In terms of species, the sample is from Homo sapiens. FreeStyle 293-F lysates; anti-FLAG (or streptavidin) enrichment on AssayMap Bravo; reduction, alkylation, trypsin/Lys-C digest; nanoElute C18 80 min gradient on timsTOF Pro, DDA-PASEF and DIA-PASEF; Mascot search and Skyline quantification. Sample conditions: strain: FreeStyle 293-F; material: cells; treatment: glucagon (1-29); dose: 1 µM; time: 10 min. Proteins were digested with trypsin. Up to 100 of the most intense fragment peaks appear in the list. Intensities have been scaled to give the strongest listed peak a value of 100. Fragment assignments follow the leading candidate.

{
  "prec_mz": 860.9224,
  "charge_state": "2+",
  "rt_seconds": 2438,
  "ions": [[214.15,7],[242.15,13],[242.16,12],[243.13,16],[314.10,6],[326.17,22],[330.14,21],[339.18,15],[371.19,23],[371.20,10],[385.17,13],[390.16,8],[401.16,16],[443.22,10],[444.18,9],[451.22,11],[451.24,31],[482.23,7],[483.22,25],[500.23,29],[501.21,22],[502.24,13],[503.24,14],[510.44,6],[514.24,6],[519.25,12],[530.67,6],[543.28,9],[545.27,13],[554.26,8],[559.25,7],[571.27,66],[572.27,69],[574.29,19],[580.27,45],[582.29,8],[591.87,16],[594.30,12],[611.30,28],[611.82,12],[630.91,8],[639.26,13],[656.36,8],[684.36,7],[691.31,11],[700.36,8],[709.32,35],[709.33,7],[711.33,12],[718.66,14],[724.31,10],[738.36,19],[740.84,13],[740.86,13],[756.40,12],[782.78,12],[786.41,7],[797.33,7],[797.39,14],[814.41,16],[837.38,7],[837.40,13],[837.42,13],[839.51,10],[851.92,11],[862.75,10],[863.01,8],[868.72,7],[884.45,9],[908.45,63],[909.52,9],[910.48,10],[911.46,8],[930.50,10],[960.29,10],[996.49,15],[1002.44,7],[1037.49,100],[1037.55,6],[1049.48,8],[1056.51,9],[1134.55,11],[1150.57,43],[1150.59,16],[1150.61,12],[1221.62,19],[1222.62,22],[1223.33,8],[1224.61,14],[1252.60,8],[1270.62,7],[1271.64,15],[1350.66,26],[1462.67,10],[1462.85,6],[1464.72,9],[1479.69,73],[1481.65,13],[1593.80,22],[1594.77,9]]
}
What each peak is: {"451.24": "y3", "580.27": "y4", "709.32": "y5", "837.40": "y6", "908.45": "y7", "1037.49": "y8", "519.25": "y8++", "1150.57": "y9", "1221.62": "y10", "611.30": "y10++", "1350.66": "y11", "1479.69": "y12", "242.15": "b2", "371.19": "b3", "500.23": "b4", "571.27": "b5", "684.36": "b6", "884.45": "b8", "1270.62": "b11", "691.31": "y5-H2O", "1462.67": "y12-NH3", "482.23": "b4-H2O", "1252.60": "b11-H2O", "656.36": "a6", "851.92": "parent-H2O++", "1222.62": "y10 13C"}
Likeliest peptide: [Carbamidomethyl]-ALEEALEAKEEFER - 70%
Neutral mass: 1719.830 Da